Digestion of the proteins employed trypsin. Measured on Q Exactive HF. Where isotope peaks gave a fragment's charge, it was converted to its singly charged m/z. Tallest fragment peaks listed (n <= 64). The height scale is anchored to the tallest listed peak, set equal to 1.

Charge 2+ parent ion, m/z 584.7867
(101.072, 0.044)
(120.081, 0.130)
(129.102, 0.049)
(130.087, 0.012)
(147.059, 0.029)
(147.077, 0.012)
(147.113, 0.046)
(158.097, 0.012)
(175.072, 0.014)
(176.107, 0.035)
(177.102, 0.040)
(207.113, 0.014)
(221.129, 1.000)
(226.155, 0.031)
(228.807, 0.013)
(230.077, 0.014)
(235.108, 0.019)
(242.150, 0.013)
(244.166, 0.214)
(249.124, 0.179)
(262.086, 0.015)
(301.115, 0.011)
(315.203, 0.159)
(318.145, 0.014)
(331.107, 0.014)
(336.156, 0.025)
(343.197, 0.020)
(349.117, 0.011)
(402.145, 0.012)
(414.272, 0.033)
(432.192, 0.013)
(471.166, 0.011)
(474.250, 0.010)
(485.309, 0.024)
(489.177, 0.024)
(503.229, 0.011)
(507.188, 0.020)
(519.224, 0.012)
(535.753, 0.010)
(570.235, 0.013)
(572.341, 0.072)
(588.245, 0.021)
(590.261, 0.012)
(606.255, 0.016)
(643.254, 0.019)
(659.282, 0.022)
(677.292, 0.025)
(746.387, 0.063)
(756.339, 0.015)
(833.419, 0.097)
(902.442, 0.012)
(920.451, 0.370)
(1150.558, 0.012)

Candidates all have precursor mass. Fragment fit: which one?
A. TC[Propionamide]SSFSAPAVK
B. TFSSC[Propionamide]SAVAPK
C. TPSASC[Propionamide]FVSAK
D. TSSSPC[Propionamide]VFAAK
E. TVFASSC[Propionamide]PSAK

The answer is B, TFSSC[Propionamide]SAVAPK. b and y ions matched to peaks: 4 for A, 11 for B, 1 for C, 1 for D and 1 for E.

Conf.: 90%
Assignments:
- 120.081: Imm-F
- 129.102: y1-H2O
- 130.087: y1-NH3
- 147.077: internal-SS-CO
- 147.113: y1
- 175.072: internal-SS
- 207.113: internal-FS-CO
- 221.129: a2
- 226.155: y2-H2O
- 235.108: internal-FS
- 242.150: internal-AVA
- 244.166: y2
- 249.124: b2
- 262.086: internal-SC[Propionamide]
- 315.203: y3
- 318.145: b3-H2O
- 331.107: internal-SSC[Propionamide]-H2O
- 336.156: b3
- 349.117: internal-SSC[Propionamide]
- 414.272: y4
- 432.192: internal-C[Propionamide]SAV
- 485.309: y5
- 572.341: y6
- 746.387: y7
- 833.419: y8
- 902.442: y9-H2O
- 920.451: y9